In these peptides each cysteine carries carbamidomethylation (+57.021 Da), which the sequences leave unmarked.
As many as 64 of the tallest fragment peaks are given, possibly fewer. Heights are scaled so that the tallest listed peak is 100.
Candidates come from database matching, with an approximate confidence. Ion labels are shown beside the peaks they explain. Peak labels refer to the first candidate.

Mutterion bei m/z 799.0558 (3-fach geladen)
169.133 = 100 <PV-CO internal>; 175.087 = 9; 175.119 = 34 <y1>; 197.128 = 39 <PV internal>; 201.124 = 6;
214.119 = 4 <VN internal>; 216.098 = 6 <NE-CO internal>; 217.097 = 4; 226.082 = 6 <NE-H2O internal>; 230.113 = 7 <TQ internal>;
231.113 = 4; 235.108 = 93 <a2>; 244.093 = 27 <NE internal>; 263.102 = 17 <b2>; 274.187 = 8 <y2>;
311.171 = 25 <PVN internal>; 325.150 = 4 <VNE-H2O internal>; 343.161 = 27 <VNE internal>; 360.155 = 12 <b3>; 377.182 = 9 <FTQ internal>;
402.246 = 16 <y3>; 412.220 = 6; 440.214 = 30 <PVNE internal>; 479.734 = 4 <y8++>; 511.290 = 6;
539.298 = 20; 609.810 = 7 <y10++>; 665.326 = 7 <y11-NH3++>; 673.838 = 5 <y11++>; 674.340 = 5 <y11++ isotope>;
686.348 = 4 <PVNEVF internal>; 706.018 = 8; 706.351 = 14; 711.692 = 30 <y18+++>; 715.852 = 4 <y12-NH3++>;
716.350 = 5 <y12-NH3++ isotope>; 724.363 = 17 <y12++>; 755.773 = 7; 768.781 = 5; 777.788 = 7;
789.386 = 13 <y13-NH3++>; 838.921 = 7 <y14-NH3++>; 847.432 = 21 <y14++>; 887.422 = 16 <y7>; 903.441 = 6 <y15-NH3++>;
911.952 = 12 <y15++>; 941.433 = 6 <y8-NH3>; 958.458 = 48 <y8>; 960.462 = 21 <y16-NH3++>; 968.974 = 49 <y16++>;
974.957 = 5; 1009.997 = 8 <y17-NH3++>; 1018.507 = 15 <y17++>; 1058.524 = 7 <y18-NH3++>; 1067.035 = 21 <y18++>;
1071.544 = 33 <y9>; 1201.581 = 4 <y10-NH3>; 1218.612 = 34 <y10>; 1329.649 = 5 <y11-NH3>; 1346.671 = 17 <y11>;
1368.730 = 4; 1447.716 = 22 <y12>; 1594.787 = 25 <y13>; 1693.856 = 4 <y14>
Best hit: DFPVNEVFTQFLAD(-18.01)NHHQVR, probable
Mods: dehydration on D14; Monoisotopic mass: 2394.1505 Da; Error: -2.1 ppm; Intensity explained: 90%; Cleavages seen: 15 of 19; Protein's organism: Homo sapiens; Measured neutral mass: 2394.146 Da; Order not shown by the fragments: D1-F2, D14-H17

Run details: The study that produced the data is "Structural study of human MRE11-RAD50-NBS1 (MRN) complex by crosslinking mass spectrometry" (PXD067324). This one is from Homo sapiens. MRN (Expi293F) with 80 bp dsDNA, ATP and ATM crosslinked with BS3, SDS-PAGE, in-gel trypsin digestion, C18 StageTips; EASY-nLC 1200 55 cm C18 column, Orbitrap Exploris 480 DDA top10, stepped HCD; xiSEARCH crosslink search. Experimental condition: material: purified recombinant MRN complex with ATM and DNA; strain: Expi293F (expression host); treatment: BS3 crosslinking with 80 bp dsDNA, ATP and ATM; extract: in-gel trypsin digest. Proteins were cut into peptides with trypsin. The measurements were made on Orbitrap Exploris 480. Fragment peaks have been charge-reduced to 1+ wherever their charge could be determined.